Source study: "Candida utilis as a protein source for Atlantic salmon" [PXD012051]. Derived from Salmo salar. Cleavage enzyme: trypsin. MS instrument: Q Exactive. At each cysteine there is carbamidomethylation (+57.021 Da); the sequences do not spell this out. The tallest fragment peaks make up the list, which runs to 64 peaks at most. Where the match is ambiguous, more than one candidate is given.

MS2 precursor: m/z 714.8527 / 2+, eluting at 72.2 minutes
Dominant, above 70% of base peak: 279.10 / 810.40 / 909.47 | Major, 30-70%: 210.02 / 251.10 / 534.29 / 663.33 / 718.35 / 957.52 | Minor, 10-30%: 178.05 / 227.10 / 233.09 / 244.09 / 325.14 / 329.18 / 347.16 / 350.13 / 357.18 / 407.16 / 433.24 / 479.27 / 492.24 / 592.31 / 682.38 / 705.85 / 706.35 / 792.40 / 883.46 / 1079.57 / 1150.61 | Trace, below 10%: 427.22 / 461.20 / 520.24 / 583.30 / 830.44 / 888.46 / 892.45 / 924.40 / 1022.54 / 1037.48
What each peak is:
y4: 433.24
y5: 534.29
y6: 663.33
y7: 810.40
y8: 909.47
y9: 1022.54
y10: 1079.57
y11: 1150.61
b2: 279.10
b3: 350.13
b4: 407.16
b5: 520.24
y7-H2O: 792.40
y8-NH3: 892.45
a2: 251.10
a5: 492.24
precursor-H2O(2+): 705.85
int(DAG): 244.09
int(DAGL): 357.18
precursor-H2O(2+) isotope: 706.35
Top hit: YDAGLVFETNTAK
Conf.: secure, 99%
Monoisotopic mass: 1427.6933 Da; Intensity explained: 63%; Cleavages seen: 8 of 12; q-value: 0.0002